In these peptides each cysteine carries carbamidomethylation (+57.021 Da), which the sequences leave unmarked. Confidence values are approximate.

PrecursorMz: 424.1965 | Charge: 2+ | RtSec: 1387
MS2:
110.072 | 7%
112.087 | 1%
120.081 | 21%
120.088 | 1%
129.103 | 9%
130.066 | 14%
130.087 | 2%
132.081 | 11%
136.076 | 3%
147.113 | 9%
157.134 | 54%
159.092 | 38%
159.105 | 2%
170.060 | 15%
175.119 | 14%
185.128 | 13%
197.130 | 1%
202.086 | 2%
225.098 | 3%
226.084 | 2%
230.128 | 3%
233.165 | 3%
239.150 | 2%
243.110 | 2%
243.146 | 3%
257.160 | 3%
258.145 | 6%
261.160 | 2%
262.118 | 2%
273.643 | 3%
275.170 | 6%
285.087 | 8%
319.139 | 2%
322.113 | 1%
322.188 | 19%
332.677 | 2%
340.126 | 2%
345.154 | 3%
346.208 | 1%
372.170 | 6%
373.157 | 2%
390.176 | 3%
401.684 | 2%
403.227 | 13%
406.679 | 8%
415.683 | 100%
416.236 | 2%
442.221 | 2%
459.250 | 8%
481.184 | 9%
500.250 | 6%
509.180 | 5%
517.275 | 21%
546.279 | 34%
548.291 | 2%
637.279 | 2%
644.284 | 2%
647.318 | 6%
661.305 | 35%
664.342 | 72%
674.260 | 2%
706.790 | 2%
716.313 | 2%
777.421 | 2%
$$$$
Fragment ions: 175.119 is y1 +R; 322.188 is y2 +F; 459.250 is y3 +H; 546.279 is y4 +S; 273.643 is y4^2; 661.305 is y5 +D; 442.221 is y3-17; 644.284 is y5-17; 415.683 is p-17^2; 225.098 is internal SH; 322.113 is internal DSH-18; 340.126 is internal DSH; 372.170 is internal SHF; 110.072 is immonium H; 112.087 is immonium R-17; 120.081 is immonium F; 159.092 is immonium W
Peptide candidates:
1. WDSHFR - 99%
Modifications: none
Elemental formula: C39H50N12O10
Calculated mass: 846.3773 Da
Organism: Homo sapiens

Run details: Organism(s): Homo sapiens. The digestion used trypsin. Spectra were acquired by HCD fragmentation.